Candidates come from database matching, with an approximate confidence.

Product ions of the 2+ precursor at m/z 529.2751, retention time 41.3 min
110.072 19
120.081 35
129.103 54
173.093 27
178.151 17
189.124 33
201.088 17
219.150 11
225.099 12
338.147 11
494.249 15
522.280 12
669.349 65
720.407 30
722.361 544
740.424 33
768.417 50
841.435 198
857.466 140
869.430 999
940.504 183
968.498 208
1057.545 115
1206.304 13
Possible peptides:
1) AEHRIDFVA, secure
Mods: none
Molecular formula: C47H72N14O14
Bonds covered: 6 of 8
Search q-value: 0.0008
Order not fixed by the main ion series: A1-E2, I5-D6
Labelled peaks: 189.124 [y2] | 720.407 [y6] | 857.466 [y7] | 201.088 [b2] | 338.147 [b3] | 494.249 [b4] | 722.361 [b6] | 869.430 [b7] | 968.498 [b8] | 173.093 [a2] | 841.435 [a7] | 940.504 [a8] | 1057.545 [parent] | 522.280 [internal-HRID] | 110.072 [immonium H] | 120.081 [immonium F]

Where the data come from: Source species: Homo sapiens. Take into account that no protease digestion was applied to these peptides. Spectrometer: Orbitrap Fusion Lumos.